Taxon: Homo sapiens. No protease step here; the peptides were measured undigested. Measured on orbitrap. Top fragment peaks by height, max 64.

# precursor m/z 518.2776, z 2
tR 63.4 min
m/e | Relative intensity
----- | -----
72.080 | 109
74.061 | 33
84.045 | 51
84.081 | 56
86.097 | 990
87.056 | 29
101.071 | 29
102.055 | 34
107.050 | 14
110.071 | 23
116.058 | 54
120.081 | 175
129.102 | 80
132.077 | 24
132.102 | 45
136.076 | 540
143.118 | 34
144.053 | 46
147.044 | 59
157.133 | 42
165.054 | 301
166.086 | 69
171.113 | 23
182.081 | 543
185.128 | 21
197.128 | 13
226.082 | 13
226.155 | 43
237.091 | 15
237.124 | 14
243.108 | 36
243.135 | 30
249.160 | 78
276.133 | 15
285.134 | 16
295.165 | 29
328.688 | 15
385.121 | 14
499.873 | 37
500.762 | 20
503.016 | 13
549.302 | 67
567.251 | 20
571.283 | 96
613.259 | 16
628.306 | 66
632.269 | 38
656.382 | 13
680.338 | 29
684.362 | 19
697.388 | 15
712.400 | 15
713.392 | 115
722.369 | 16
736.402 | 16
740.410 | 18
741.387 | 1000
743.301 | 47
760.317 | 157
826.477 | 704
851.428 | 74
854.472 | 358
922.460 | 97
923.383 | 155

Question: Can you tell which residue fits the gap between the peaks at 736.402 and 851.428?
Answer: The gap amounts to 115.026; the matching residue is aspartate (D) at residue mass 115.027.

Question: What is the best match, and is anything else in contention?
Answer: IADRDIGIY [99%]

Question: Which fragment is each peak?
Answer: 86.097 -> imm. L/I; 136.076 -> imm. Y; 143.118 -> int(IG-CO); 157.133 -> a2; 171.113 -> int(IG); 182.081 -> y1; 185.128 -> b2; 295.165 -> y2; 571.283 -> b5; 684.362 -> b6; 713.392 -> a7; 736.402 -> y6; 741.387 -> b7; 826.477 -> a8; 851.428 -> y7; 854.472 -> b8; 922.460 -> y8

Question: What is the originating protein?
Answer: WD repeat-containing and planar cell polarity effector protein fritz homolog (WDPCP, O95876), residues 52 to 60.